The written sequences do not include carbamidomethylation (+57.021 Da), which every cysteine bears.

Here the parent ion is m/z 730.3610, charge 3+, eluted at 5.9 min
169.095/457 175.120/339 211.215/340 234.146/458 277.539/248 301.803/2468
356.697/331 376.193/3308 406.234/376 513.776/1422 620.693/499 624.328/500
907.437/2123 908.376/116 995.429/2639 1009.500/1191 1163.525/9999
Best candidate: RRDNVAVSQPASSTQTDSNR
Match probability: 90%
PTMs: none; Elemental formula: C85H145N33O35; Theoretical neutral mass: 2188.0581 Da; Error: +1.4 ppm; Share of listed intensity explained: 83%; Backbone bonds with an ion: 6 of 19; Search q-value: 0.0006; Protein match: RING-type domain-containing protein (SMACR_05809, A0A8S8ZKI2); Location: 409-428; Species: Sordaria macrospora; Order not shown by the fragments: R1-A6, S8-Q9, P10-A11, S12-D17, S18-N19
Marked peaks:
| m/z | ion |
|---|---|
| 175.120 | y1 |
| 356.697 | b6++ |
| 376.193 | y3 |
| 406.234 | b7++ |
| 513.776 | b9++ |
| 624.328 | b5-NH3 |
| 907.437 | b17++ |
| 995.429 | y9 |
| 1009.500 | b9-NH3 |
| 1163.525 | y11 |

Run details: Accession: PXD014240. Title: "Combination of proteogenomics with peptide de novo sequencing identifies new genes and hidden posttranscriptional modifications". The sample was prepared from Sordaria macrospora. Sample conditions: strain: R19027 (wild type); genotype: wild type; genome: PRJNA391581; material: mycelium; time: 7 days; medium: BMM liquid medium; method: trypsin digestion, pH 8. The digest was prepared with trypsin.